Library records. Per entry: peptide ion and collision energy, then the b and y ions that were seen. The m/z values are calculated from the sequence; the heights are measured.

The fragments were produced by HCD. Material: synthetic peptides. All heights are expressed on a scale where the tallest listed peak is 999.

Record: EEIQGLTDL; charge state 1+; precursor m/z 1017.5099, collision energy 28
* 247.129	107 "y2"
* 259.092	833 "b2"
* 348.177	285 "y3"
* 372.177	547 "b3"
* 500.235	274 "b4"
* 518.282	202 "y5"
* 557.257	999 "b5"
* 646.341	583 "y6"
* 670.341	725 "b6"
* 759.425	297 "y7"
* 771.388	297 "b7"
* 886.415	250 "b8"

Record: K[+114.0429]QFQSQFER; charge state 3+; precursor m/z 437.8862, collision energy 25
* 175.119	120 "y1"
* 226.119	50 "y3²⁺"
* 259.640	40 "b3²⁺"
* 290.148	20 "y4²⁺"
* 304.162	170 "y2"
* 323.669	80 "b4²⁺"
* 333.664	40 "y5²⁺"
* 367.185	80 "b5²⁺"
* 371.204	310 "b2"
* 451.230	999 "y3"
* 471.227	30 "y7²⁺"
* 518.272	220 "b3"
* 569.270	10 "b8²⁺"
* 579.289	300 "y4"
* 646.331	160 "b4"
* 666.321	599 "y5"
* 733.363	60 "b5"
* 794.379	50 "y6"
* 861.421	20 "b6"
* 941.448	20 "y7"

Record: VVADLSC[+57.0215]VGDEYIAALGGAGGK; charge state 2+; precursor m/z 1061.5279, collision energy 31
* 147.113	270 "y1"
* 199.144	569 "b2"
* 204.134	140 "y2"
* 261.156	400 "y3"
* 270.181	120 "b3"
* 332.193	410 "y4"
* 385.208	460 "b4"
* 389.214	350 "y5"
* 446.236	849 "y6"
* 498.292	200 "b5"
* 559.320	629 "y7"
* 630.357	669 "y8"
* 701.394	809 "y9"
* 745.355	120 "b7"
* 814.478	310 "y10"
* 977.541	260 "y11"
* 1106.584	180 "y12"
* 1221.611	210 "y13"
* 1278.632	999 "y14"
* 1377.701	410 "y15"
* 1537.732	310 "y16"
* 1624.764	390 "y17"
* 1737.848	130 "y18"

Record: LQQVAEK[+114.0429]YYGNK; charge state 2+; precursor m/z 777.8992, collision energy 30
* 147.113	90 "y1"
* 242.150	989 "b2"
* 261.156	100 "y2"
* 318.177	350 "y3"
* 370.208	749 "b3"
* 469.277	180 "b4"
* 481.241	390 "y4"
* 508.246	20 "y7²⁺"
* 540.314	60 "b5"
* 543.764	50 "y8²⁺"
* 593.299	30 "y9²⁺"
* 644.304	390 "y5"
* 657.328	90 "y10²⁺"
* 669.357	50 "b6"
* 704.846	30 "b11²⁺"
* 721.357	120 "y11²⁺"
* 886.442	300 "y6"
* 911.495	30 "b7"
* 1015.484	360 "y7"
* 1074.558	20 "b8"
* 1086.521	999 "y8"
* 1185.590	500 "y9"
* 1237.621	20 "b9"
* 1313.648	519 "y10"

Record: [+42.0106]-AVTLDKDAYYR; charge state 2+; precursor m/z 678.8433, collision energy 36
* 175.119	270 "y1"
* 213.123	649 "b2"
* 314.171	350 "b3"
* 338.182	80 "y2"
* 408.206	100 "y6²⁺"
* 465.719	120 "y7²⁺"
* 501.246	140 "y3"
* 522.261	140 "y8²⁺"
* 572.283	809 "y4"
* 572.785	290 "y9²⁺"
* 622.320	80 "y10²⁺"
* 687.310	569 "y5"
* 785.404	30 "b7"
* 815.405	659 "y6"
* 930.432	999 "y7"
* 1043.516	509 "y8"
* 1144.563	549 "y9"
* 1243.632	30 "y10"

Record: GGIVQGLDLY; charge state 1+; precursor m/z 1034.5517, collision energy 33
* 182.081	30 "y1"
* 228.134	999 "b3"
* 295.165	90 "y2"
* 327.203	490 "b4"
* 455.261	170 "b5"
* 512.283	140 "b6"
* 625.367	150 "b7"
* 708.356	140 "y6"
* 740.394	150 "b8"
* 853.478	70 "b9"

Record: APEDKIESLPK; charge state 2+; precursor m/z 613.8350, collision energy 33
* 147.113	100 "y1"
* 169.097	130 "b2"
* 244.166	999 "y2"
* 298.140	70 "b3"
* 357.250	40 "y3"
* 407.755	20 "y7²⁺"
* 413.167	110 "b4"
* 444.282	100 "y4"
* 465.269	50 "y8²⁺"
* 529.790	70 "y9²⁺"
* 541.262	60 "b5"
* 573.324	110 "y5"
* 578.316	979 "y10²⁺"
* 654.346	60 "b6"
* 686.408	170 "y6"
* 783.388	60 "b7"
* 814.503	110 "y7"
* 870.420	60 "b8"
* 929.530	210 "y8"
* 983.504	270 "b9"
* 1058.573	250 "y9"
* 1155.626	20 "y10"

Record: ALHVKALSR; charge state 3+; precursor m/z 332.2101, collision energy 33
* 175.119	360 "y1"
* 185.128	70 "b2"
* 188.121	10 "y3²⁺"
* 262.151	619 "y2"
* 275.179	30 "b5²⁺"
* 287.687	40 "y5²⁺"
* 322.187	310 "b3"
* 337.221	30 "y6²⁺"
* 375.235	460 "y3"
* 405.751	260 "y7²⁺"
* 421.256	50 "b4"
* 446.272	669 "y4"
* 462.293	30 "y8²⁺"
* 549.351	30 "b5"
* 574.367	999 "y5"
* 673.436	669 "y6"
* 810.494	20 "y7"

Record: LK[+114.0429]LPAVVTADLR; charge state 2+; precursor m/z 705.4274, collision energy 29
* 175.119	20 "y1"
* 288.203	120 "y2"
* 356.229	240 "b2"
* 469.313	280 "b3"
* 471.274	30 "y9²⁺"
* 527.816	30 "y10²⁺"
* 575.315	40 "y5"
* 648.885	30 "y11²⁺"
* 674.383	50 "y6"
* 736.472	20 "b6"
* 773.452	50 "y7"
* 844.489	40 "y8"
* 941.541	999 "y9"
* 1054.625	370 "y10"

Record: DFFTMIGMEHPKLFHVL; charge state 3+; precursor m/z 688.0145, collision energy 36
* 132.102	90 "y1"
* 231.170	135 "y2"
* 263.103	999 "b2"
* 368.229	236 "y3"
* 410.171	180 "b3"
* 427.268	22 "y7²⁺"
* 495.798	90 "y8²⁺"
* 511.219	168 "b4"
* 515.298	67 "y4"
* 625.839	67 "y10²⁺"
* 628.382	34 "y5"
* 654.350	517 "y11²⁺"
* 710.892	471 "y12²⁺"
* 756.477	22 "y6"
* 776.412	326 "y13²⁺"
* 826.936	337 "y14²⁺"
* 853.529	337 "y7"
* 900.470	191 "y15²⁺"
* 990.588	90 "y8"
* 1119.631	56 "y9"
* 1307.693	79 "y11"

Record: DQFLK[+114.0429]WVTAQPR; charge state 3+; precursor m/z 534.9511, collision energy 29
* 175.119	20 "y1"
* 244.093	340 "b2"
* 272.172	120 "y2"
* 286.661	30 "y5²⁺"
* 391.161	170 "b3"
* 400.230	110 "y3"
* 466.735	10 "b6²⁺"
* 471.267	270 "y4"
* 504.245	60 "b4"
* 550.304	120 "y8²⁺"
* 572.315	999 "y5"
* 606.846	60 "y9²⁺"
* 671.383	310 "y6"
* 680.380	60 "y10²⁺"
* 746.383	50 "b5"
* 857.463	240 "y7"
* 932.462	60 "b6"
* 1099.601	30 "y8"

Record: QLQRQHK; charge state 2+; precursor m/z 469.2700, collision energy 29
* 147.113	999 "y1"
* 242.150	130 "b2"
* 284.172	240 "y2"
* 396.217	789 "b6²⁺"
* 412.230	100 "y3"
* 526.310	110 "b4"
* 568.331	140 "y4"
* 654.368	300 "b5"
* 696.390	689 "y5"
* 791.427	759 "b6"

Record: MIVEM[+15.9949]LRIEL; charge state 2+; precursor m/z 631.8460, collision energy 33
* 132.102	60 "y1"
* 245.132	629 "b2"
* 261.145	10 "y2"
* 344.200	70 "b3"
* 445.235	20 "b7²⁺"
* 473.243	20 "b4"
* 530.330	140 "y4"
* 643.414	180 "y5"
* 790.449	250 "y6"
* 889.463	80 "b7"
* 919.492	619 "y7"
* 1002.547	30 "b8"
* 1018.560	999 "y8"
* 1131.644	120 "y9"

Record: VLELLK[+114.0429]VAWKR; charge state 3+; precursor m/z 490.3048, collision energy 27
* 175.119	30 "y1"
* 213.160	160 "b2"
* 303.214	20 "y2"
* 342.202	40 "b3"
* 451.272	70 "y6²⁺"
* 455.286	10 "b4"
* 489.293	40 "y3"
* 507.814	160 "y7²⁺"
* 560.330	60 "y4"
* 564.356	240 "y8²⁺"
* 628.877	999 "y9²⁺"
* 659.399	70 "y5"
* 685.419	410 "y10²⁺"
* 901.537	40 "y6"
* 1014.621	20 "y7"